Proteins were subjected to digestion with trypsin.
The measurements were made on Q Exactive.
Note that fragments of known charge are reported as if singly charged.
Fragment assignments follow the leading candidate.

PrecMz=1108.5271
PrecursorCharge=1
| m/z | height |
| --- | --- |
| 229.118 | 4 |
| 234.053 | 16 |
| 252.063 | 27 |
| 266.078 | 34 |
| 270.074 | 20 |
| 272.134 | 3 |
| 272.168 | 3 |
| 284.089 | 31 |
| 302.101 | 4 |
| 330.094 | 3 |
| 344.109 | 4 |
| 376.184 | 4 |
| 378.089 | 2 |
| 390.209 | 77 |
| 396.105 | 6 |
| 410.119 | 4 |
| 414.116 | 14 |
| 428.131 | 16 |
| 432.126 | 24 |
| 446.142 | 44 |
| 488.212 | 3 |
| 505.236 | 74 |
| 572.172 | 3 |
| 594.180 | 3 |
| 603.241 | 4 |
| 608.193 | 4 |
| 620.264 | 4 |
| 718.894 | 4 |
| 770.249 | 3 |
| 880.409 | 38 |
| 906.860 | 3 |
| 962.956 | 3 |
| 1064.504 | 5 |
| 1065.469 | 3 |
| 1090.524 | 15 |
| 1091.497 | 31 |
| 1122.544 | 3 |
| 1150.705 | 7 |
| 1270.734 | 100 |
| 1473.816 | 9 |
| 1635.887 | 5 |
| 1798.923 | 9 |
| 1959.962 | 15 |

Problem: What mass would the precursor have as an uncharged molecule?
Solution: A neutral mass of 1107.520 Da follows from (m/z − 1.00728) × 1.

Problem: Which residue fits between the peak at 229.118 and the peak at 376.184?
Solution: Spacing 147.066 -> phenylalanine (F), residue mass 147.068.

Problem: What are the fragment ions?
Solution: 390.209 [y3 +TNR]; 505.236 [y4 +D]; 620.264 [y5 +D]; 880.409 [y7 +FI]; 229.118 [b2 +VE]; 376.184 [b3 +F]; 488.212 [y4-NH3]; 603.241 [y5-NH3]; 1090.524 [parent-H2O]; 1091.497 [parent-NH3]

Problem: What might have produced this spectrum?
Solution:
1. VEFIDDTNR [secure]